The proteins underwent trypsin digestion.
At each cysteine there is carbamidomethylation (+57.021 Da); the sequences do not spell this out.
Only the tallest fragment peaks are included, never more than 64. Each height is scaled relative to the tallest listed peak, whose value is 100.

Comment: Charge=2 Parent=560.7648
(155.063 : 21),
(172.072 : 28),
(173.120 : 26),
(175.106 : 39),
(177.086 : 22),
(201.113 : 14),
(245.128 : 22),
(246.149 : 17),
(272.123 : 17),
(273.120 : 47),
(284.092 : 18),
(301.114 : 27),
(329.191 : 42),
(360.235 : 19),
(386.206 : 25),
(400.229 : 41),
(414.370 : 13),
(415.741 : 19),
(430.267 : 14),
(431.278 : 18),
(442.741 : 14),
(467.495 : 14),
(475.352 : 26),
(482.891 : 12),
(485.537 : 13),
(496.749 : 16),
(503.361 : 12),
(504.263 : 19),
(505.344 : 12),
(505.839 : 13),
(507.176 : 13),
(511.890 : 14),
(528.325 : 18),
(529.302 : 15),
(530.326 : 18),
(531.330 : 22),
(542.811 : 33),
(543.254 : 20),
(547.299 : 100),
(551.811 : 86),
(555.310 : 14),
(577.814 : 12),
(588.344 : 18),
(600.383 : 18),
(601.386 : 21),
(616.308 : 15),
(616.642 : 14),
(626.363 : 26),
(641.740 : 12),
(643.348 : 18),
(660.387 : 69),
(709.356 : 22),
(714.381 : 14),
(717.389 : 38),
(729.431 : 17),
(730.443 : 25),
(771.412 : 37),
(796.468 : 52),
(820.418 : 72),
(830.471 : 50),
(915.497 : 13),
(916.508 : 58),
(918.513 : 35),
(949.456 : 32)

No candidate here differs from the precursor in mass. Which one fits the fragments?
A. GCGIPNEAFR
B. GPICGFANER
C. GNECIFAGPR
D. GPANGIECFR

Option C. The number of matched b and y ions is 0 for A, 0 for B, 8 for C and 0 for D.

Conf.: 99%
Labelled peaks: 329.191 y3, 400.229 y4, 547.299 y5, 660.387 y6, 820.418 y7, 949.456 y8, 172.072 b2, 301.114 b3, 643.348 y6-NH3, 284.092 b3-NH3, 273.120 a3